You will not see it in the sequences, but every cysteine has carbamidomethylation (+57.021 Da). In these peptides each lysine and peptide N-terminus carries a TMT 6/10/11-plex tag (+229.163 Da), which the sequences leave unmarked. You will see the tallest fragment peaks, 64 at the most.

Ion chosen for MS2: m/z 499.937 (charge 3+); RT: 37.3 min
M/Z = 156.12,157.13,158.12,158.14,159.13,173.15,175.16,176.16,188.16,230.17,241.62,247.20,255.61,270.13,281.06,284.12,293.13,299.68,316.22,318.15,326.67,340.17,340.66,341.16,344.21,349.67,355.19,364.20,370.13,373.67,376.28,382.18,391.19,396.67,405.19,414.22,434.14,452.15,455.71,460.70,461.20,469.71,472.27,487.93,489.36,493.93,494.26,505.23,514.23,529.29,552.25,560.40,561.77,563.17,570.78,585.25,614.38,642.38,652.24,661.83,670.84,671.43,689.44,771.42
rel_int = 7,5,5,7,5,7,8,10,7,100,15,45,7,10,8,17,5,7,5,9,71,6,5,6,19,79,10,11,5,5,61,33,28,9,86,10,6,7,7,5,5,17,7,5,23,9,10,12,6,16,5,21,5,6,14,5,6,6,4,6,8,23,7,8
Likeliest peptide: NQGIEEALK with a calcium ion in place of two protons (+37.947 Da) (unlocalised) (probable)
Protein match: Vinculin (Vcl, Q64727)
Species: Mus musculus
Observed mass: 1496.789 Da
What each peak is: tag ion (230.17) | y1 (376.28) | y4-H2O (671.43) | y2 (489.36) | y3 (560.40) | b1 (344.21) | b3 (529.29) | precursor-NH3 3+ (494.26) | precursor-H2O 3+ (493.93) | b2 (472.27) | y4 (689.44) | b4 (642.38) | a4 (614.38) | a1 (316.22)

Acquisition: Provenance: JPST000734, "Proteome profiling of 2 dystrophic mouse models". Sample from Mus musculus. Sample conditions: strain: C57BL/6 background; material: tibialis anterior muscle; health: mixed: healthy and Duchenne muscular dystrophy models; multiplexed genotypes: wild type, mdx, mdx52 (3 mice each); fraction: IEF fraction 53. Digestion was done with trypsin. Fragment spectra were generated by HCD and measured on Q Exactive.